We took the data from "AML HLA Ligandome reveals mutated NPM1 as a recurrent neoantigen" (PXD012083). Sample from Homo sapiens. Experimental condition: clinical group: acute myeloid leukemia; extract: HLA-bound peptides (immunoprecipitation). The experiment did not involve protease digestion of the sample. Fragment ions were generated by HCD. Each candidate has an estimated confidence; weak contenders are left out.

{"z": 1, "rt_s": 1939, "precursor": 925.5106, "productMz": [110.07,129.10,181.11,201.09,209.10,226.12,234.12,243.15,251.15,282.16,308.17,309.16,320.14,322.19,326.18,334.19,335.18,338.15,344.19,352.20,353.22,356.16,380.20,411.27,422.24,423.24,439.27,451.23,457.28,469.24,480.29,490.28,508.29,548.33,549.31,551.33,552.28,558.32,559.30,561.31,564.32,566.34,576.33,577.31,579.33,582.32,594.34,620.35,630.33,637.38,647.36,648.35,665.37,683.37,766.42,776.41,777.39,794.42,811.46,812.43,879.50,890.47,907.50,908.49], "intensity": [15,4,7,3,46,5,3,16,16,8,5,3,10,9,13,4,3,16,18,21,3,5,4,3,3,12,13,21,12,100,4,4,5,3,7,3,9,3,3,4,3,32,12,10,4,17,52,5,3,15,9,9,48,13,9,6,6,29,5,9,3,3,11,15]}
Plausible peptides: {"NKTIHAEL": "firm, 99%"}
Mods: none; Precursor error: +0.5 ppm; Matched intensity: 83%; Cleavages seen: 7 of 7; Source protein: Peptidyl-prolyl cis-trans isomerase FKBP8 (FKBP8, Q14318); Protein's organism: Homo sapiens; Order not fixed by the main ion series: none
Explained peaks: 110.07 H immonium, 181.11 internal HA-CO, 201.09 internal AE, 209.10 internal HA, 243.15 b2, 251.15 internal IH, 320.14 internal HAE-H2O, 322.19 internal IHA, 334.19 internal TIH-H2O, 338.15 internal HAE, 344.19 b3, 352.20 internal TIH, 423.24 internal TIHA, 439.27 b4-H2O, 451.23 y4-H2O, 457.28 b4, 469.24 y4, 480.29 internal KTIH, 566.34 a5, 576.33 b5-H2O, 577.31 b5-NH3, 582.32 y5, 594.34 b5, 637.38 a6, 647.36 b6-H2O, 648.35 b6-NH3, 665.37 b6, 683.37 y6, 766.42 a7, 776.41 b7-H2O, 777.39 b7-NH3, 794.42 b7, 811.46 y7, 907.50 p-H2O, 908.49 p-NH3